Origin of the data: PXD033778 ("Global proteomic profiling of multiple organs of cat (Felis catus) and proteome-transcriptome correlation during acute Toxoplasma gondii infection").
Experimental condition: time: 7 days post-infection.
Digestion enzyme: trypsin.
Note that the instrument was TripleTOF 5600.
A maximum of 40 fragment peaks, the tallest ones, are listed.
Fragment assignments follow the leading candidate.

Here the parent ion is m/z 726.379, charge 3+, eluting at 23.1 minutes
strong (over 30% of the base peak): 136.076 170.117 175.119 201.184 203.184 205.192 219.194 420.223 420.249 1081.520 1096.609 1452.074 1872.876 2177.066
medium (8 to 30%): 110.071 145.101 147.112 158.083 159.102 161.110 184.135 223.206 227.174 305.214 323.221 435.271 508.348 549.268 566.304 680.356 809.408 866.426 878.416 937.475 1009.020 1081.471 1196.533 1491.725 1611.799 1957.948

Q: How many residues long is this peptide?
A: A total of 13 residues.

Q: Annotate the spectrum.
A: {"y1 +R": 175.119, "y3 +FL": 435.271, "y4 +M": 566.304, "y5 +N": 680.356, "y6 +E": 809.408, "y7 +G": 866.426, "y9 +SQ": 1081.520, "y10 +D": 1196.533, "b4": 1096.609, "b9": 1611.799, "b11-NH3": 1872.876, "whole tag": 305.214}

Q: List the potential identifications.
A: [+304.2054]-DEK[+304.2054]DSQGENMFLR - high, 99%

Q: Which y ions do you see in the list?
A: y1, y3, y4, y5, y6, y7, y9 and y10.